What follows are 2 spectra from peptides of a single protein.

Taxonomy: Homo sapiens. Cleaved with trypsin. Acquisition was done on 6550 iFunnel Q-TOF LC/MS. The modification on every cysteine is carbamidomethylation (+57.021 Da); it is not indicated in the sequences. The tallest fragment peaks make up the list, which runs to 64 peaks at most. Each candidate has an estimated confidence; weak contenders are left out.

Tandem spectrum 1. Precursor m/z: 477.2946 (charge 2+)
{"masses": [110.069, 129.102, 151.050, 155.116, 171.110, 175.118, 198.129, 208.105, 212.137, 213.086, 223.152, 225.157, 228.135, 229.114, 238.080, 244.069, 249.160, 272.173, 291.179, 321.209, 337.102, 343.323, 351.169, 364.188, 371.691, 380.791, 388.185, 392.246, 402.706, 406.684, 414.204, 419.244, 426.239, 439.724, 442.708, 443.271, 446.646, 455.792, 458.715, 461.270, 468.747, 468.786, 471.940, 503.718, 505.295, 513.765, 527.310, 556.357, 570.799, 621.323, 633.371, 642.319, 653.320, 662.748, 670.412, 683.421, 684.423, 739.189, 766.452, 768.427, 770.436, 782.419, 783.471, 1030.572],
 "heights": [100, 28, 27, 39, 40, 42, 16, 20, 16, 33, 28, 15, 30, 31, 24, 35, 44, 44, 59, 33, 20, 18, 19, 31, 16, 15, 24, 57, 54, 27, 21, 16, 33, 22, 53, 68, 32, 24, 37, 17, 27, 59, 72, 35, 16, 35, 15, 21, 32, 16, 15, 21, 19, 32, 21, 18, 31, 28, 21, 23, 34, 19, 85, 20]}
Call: AVVQLK(carb)PR
Confidence in the match: very likely, 90%
Peak labels: [(175.118, "y(1)+"), (272.173, "y(2)+"), (443.271, "y(3)+"), (556.357, "y(4)+"), (684.423, "y(5)+"), (783.471, "y(6)+"), (392.246, "y(6)++"), (171.110, "b(2)+"), (426.239, "y(3)-NH3+"), (766.452, "y(6)-NH3+"), (468.786, "prec-NH3++")]

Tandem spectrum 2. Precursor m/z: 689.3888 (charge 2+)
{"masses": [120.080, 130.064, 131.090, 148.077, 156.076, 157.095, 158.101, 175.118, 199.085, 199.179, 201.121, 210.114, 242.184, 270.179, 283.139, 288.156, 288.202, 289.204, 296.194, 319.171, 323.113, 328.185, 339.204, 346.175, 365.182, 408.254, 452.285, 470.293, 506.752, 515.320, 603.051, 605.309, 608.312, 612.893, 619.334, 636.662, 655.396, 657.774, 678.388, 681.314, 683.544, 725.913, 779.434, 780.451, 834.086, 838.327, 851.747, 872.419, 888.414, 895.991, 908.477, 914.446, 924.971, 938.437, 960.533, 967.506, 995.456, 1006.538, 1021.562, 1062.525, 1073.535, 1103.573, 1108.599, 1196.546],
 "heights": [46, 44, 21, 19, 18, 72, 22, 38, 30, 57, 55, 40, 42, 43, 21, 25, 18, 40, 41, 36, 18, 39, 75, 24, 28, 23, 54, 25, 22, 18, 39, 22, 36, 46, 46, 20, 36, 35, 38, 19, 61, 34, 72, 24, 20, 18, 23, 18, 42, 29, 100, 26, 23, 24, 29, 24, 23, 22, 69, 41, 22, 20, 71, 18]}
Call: (carb)-IISLETYNLLR
Confidence in the match: very likely, 90%
Peak labels: [(175.118, "y(1)+"), (288.202, "y(2)+"), (515.320, "y(4)+"), (678.388, "y(5)+"), (779.434, "y(6)+"), (908.477, "y(7)+"), (1021.562, "y(8)+"), (1108.599, "y(9)+"), (157.095, "b(1)+"), (270.179, "b(2)+"), (470.293, "b(4)+"), (339.204, "b(3)-H2O+"), (452.285, "b(4)-H2O+"), (1073.535, "b(9)-NH3+"), (242.184, "a(2)+"), (158.101, "b(1)+ M+1")]

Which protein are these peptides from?
Plectin (PLEC, Q15149).